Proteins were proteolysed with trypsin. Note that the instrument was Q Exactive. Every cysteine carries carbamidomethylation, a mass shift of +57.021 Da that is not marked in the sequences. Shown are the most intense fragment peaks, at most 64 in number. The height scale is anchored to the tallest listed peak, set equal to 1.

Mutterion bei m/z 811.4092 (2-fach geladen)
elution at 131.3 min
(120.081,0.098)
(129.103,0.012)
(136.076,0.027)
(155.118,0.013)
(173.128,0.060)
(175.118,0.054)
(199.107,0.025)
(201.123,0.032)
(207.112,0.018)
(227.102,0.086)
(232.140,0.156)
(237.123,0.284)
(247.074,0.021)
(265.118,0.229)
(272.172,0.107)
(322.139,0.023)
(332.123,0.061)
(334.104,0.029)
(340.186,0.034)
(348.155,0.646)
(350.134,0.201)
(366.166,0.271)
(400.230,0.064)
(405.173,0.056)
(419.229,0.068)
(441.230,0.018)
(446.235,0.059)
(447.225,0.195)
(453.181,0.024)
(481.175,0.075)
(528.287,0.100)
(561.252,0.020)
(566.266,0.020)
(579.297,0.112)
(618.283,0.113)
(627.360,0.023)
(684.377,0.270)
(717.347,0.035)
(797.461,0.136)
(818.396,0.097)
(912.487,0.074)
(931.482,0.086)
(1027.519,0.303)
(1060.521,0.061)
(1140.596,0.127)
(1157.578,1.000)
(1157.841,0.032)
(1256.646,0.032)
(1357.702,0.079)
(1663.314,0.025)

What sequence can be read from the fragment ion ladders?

The precursor has m/z 811.4092 and charge 2+, which gives a neutral mass of 1620.804 Da.

The y series goes from the C-terminus, and its starting value is water plus a proton (19.018):
y1 175.118: +156.100 = R
y2 232.140: +57.022 = G
y4 446.235: +214.095 = possibly D + V (order not shown)
y6 618.283: +172.048 = possibly D + G (order not shown)
y7 717.347: +99.064 = V
y8 818.396: +101.049 = T
y9 931.482: +113.086 = L/I
y10 1060.521: +129.039 = E
y11 1157.578: +97.057 = P
y12 1256.646: +99.068 = V
y13 1357.702: +101.056 = T
Final y -> MH+: 264.11 = possibly T + Y (order not shown)

b series, reading in from the N-terminus, initial value a proton (1.007):
b2 265.118: +264.111 = possibly T + Y (order not shown)
b3 366.166: +101.048 = T

Result: [gap 264.111]TVPELTV[gap 172.048][gap 214.095]GR, incomplete where a mass is shown. Each L may be isoleucine.

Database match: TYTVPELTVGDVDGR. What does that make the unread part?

The gap of 264.111 is TY, calculated 264.111.
The gap of 172.048 is GD, calculated 172.048.
The gap of 214.095 is VD, calculated 214.095.
Calculated mass 1620.800 Da; observed 1620.804 Da.

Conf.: 99%
Matched peaks:
1157.578	y11
348.155	b3-H2O
237.123	a2
366.166	b3
265.118	b2
447.225	b4-H2O
232.140	y2
618.283	y6
579.297	y11^2+
818.396	y8
931.482	y9
227.102	internal PE
1357.702	y13
1060.521	y10
173.128	internal TV-CO
446.235	y4
175.118	y1
717.347	y7
340.186	internal PEL
1256.646	y12
201.123	internal TV
136.076	imm Y
199.107	internal PE-CO